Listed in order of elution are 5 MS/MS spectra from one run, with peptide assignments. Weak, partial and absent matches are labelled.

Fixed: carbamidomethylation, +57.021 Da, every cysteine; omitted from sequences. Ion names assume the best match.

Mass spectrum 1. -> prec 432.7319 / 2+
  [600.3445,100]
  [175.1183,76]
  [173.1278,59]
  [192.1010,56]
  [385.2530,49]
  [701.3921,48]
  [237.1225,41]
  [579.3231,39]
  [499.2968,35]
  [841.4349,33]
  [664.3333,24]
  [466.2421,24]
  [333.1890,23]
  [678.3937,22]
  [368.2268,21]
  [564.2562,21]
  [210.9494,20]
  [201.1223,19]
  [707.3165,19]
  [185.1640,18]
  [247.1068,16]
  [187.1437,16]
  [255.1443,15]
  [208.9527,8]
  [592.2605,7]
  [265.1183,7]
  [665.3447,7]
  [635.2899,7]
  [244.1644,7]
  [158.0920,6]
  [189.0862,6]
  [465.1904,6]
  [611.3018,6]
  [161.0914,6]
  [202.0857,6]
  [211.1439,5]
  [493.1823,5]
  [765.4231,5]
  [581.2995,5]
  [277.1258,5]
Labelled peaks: nothing assigned
Peptide matches: no confident match

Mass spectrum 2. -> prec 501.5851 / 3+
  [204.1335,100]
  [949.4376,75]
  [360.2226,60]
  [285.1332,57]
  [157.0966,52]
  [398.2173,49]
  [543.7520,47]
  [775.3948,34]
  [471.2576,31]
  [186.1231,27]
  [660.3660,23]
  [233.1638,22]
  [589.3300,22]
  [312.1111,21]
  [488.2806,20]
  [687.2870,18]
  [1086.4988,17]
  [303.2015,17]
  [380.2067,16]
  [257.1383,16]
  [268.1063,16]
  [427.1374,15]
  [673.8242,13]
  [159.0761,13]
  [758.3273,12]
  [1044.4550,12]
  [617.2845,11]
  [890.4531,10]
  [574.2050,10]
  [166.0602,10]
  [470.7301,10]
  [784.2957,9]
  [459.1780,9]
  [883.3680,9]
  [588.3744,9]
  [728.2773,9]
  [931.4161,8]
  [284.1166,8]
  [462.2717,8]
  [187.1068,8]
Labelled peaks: 204.1335 -> y2; 303.2015 -> y3; 360.2226 -> y4; 488.2806 -> y5; 589.3300 -> y6; 660.3660 -> y7; 775.3948 -> y8; 186.1231 -> y2-H2O; 187.1068 -> y2-NH3; 471.2576 -> y5-NH3; 398.2173 -> int. LFH
Peptide matches:
1. GILFHCDATQGVGK, near certain
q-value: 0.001; Protein: Cysteine desulfurase IscS (iscS, A0ABM8QWA2); Order not shown by the fragments: G1-C6, G13-K14

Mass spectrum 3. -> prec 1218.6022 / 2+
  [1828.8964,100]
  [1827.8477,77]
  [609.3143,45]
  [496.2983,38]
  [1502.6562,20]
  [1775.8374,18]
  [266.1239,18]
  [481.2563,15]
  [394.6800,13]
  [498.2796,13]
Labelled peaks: 496.2983 -> y4; 1827.8477 -> y17; 481.2563 -> b4; 609.3143 -> b5; 266.1239 -> int. HQ
Peptide matches:
1. VMIHQPMGGFQGQATEIDIHAR, toss-up

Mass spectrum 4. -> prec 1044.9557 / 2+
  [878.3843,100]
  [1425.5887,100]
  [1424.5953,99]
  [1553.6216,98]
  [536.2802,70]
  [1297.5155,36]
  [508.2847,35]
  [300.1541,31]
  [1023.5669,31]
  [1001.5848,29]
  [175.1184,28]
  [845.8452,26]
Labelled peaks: 175.1184 -> y1; 878.3843 -> y6; 1424.5953 -> y12; 1553.6216 -> y13; 845.8452 -> y14++; 300.1541 -> b3; 536.2802 -> b5; 508.2847 -> a5; 1425.5887 -> y12 isotope
Peptide matches:
1. LGEVHEGAATMDWMEQER, very likely
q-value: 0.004; Order not shown by the fragments: L1-E3, G7-D12, W13-E17

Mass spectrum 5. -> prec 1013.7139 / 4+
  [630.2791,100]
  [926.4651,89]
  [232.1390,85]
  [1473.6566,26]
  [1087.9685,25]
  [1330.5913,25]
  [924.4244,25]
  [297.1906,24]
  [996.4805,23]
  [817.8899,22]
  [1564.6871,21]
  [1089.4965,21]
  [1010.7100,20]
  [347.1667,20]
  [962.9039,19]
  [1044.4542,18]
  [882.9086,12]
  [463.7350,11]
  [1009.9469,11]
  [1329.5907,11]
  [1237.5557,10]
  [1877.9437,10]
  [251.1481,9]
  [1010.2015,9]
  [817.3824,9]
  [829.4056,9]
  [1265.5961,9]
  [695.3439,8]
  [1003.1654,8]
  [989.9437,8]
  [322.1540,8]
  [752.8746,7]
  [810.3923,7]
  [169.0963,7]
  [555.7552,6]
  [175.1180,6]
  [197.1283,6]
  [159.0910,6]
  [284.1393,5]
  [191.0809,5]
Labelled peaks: 175.1180 -> y1; 232.1390 -> y2; 1564.6871 -> y28++; 197.1283 -> b2; 810.3923 -> b7; 924.4244 -> b8; 752.8746 -> b13++; 1009.9469 -> y19-NH3++; 1473.6566 -> b26-H2O++; 297.1906 -> int. PAK; 159.0910 -> imm W
Peptide matches:
1. VPFSQNHNPSPWLDM[+15.9949]IHLDEDGM[+15.9949]PSSYPAKPGENGR, toss-up

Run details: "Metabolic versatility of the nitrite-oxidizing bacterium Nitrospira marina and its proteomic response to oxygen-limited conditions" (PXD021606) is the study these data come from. Taxonomy: Nitrospira marina Nb-295. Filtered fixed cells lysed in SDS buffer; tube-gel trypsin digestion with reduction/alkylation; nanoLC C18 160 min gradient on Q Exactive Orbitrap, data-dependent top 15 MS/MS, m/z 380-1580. Sample details: strain: Nb-295; material: cells. The digest was prepared with trypsin. The data come from Q Exactive.